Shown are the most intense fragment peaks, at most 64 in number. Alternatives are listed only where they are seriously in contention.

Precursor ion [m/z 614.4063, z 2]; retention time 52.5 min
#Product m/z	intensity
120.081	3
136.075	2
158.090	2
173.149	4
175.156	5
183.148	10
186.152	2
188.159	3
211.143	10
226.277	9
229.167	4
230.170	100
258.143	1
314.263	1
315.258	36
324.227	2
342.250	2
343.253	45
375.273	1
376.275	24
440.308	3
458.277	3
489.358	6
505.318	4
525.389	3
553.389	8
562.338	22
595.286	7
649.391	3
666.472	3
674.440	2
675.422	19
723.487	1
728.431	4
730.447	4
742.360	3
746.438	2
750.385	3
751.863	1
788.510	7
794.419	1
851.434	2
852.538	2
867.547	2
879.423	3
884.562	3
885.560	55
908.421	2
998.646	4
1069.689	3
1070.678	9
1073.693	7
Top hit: [+229.1629]-LPLLGEK[+229.1629]
Chance of being right: 50%
Not ruled out: [+229.1629]-LPILGEK[+229.1629], probability 50%
These differ only by I and L, which have the same mass.
Ion assignments (best match):
376.275 y1
505.318 y2
562.338 y3
675.422 y4
788.510 y5
885.560 y6
343.253 b1
440.308 b2
553.389 b3
666.472 b4
852.538 b6
867.547 y6-H2O
315.258 a1
525.389 a3
183.148 int(PL-CO)
211.143 int(PL)
324.227 int(PLL)
230.170 whole tag

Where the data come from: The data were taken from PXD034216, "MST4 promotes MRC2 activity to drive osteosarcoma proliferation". This one is from Homo sapiens. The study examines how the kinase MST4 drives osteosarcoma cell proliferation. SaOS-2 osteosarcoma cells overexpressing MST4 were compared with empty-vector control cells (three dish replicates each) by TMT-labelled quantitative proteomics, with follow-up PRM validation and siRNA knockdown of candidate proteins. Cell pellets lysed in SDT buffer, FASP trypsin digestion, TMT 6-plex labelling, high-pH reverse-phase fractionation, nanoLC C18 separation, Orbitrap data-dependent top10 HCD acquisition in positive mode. Sample details: strain: SaOS-2; material: osteosarcoma cells; tmt mix: MST4 overexpression and empty vector control, three replicates each. Digestion of the proteins employed trypsin. Acquisition details: instrument Orbitrap Fusion, fragmentation HCD.